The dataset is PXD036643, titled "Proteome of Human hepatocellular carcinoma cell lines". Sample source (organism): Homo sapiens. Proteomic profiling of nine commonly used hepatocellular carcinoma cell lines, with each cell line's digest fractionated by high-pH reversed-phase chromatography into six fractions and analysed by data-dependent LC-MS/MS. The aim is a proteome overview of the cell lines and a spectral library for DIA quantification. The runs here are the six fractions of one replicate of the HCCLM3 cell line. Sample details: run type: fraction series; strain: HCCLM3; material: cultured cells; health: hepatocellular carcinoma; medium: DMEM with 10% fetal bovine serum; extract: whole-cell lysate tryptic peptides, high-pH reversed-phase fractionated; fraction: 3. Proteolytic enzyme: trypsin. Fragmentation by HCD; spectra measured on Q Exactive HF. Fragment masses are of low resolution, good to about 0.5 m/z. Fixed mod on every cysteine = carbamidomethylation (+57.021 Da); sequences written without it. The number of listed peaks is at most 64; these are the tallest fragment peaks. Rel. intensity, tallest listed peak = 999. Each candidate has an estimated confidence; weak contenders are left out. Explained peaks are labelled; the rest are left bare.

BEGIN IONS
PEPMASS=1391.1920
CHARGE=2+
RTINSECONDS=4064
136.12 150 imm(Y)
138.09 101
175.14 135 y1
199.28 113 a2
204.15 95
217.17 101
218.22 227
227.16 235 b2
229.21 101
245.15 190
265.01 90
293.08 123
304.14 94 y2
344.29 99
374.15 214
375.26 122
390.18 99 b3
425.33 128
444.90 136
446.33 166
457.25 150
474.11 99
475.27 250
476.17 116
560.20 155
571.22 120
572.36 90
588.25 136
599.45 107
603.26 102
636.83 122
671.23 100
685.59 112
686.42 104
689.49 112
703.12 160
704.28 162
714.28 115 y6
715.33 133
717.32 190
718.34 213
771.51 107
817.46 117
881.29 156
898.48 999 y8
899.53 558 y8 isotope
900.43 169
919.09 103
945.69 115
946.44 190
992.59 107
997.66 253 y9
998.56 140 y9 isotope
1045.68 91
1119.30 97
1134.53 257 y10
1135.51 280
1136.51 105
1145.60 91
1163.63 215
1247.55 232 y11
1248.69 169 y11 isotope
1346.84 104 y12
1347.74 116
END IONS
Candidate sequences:
- ILYEEVDESEVEVIHVPSPALEER (90%)
Precursor mass error: -2.2 ppm
Matched intensity: 35%
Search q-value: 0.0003
Measured neutral mass: 2780.369 Da
Order not fixed by the main ion series: E4-E12, P17-S18, P19-E22